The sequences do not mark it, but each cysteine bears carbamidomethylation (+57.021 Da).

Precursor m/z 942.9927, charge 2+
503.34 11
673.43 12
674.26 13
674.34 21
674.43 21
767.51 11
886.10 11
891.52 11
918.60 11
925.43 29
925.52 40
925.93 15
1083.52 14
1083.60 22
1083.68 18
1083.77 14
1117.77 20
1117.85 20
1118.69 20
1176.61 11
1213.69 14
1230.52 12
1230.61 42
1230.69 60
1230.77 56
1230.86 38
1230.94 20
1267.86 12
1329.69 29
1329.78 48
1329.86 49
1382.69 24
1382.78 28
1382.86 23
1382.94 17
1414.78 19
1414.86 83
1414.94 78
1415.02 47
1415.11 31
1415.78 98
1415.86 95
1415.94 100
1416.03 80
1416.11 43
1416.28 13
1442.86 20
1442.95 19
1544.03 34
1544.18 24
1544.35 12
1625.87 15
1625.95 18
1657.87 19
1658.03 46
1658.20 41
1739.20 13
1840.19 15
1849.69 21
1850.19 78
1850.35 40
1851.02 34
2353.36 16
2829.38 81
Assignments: y4 = 503.34, y9 = 1083.60, y10 +F = 1230.69, y11 +V = 1329.86, y12 +L = 1442.86, y15(2+) +TNL = 886.10, b11 = 1267.86, b12 +D = 1382.78, b14 +NE = 1625.95, b15 +L = 1739.20, y10-NH3 = 1213.69
Best hit: NTNLLVFNHTIDNELK (90%)
PTMs: none; Chemical formula: C83H133N23O27; Share of listed intensity explained: 13%; Backbone bonds with an ion: 9 of 15; Source protein: Membrane protein (TS59_0639, A0AAE2EHA5)

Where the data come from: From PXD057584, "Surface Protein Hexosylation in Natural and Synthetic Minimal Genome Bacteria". Species in the dataset: Mycoplasmoides genitalium G37 and Mycoplasma mycoides subsp. capri str. GM12. Conditions of this sample: strain: JCVI-Syn3A; material: membrane-enriched cell fraction; genotype: synthetic minimal genome; medium: SP4 medium with 3 mg/mL maltose; time: stationary phase; extract: trypsin/Lys-C digest, C18 cleanup. The digestion used trypsin. Tandem mass spectra were obtained on LTQ Orbitrap Velos Pro. Fragment tolerance: 0.5 m/z.